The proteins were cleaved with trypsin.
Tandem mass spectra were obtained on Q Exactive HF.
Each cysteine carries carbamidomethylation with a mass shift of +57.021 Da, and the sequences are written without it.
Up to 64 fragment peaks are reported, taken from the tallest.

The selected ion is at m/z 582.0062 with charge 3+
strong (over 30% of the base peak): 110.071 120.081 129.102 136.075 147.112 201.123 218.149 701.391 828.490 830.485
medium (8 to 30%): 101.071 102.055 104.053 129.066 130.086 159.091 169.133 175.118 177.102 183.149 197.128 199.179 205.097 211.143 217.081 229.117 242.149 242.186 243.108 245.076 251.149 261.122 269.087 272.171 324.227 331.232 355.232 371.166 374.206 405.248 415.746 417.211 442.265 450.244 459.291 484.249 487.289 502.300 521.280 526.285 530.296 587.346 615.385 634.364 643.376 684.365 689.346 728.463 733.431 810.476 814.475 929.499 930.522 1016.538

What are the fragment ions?
immonium Q 101.071
y1-H2O+ 129.102
y1-NH3+ 130.086
immonium Y 136.075
y1+ 147.112
y2-NH3+ 201.123
y2+ 218.149
b2+ 242.186
int PLL 324.227
y3+ 331.232
int NQQ 371.166
int YPL 374.206
b3+ 405.248
y4-NH3+ 442.265
y4+ 459.291
int LNQQ 484.249
int YPLL 487.289
b4+ 502.300
int PLLSD 526.285
y5+ 587.346
b5+ 615.385
y6-NH3+ 684.365
y6+ 701.391
b6+ 728.463
y7+ 814.475
y8+ 929.499
b8+ 930.522
y9+ 1016.538

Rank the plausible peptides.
{"LKYPLLSDLNQQIAK": "firm, 99%"}

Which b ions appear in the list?
b2, b3, b4, b5, b6 and b8.

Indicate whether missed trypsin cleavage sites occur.
Total missed: 1 (after K2).

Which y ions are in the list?
y1, y2, y3, y4, y5, y6, y7, y8 and y9.

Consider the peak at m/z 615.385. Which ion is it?
Assignment for m/z 615.385: b5+, i.e. the first 5 residues (LKYPL), charge 1+.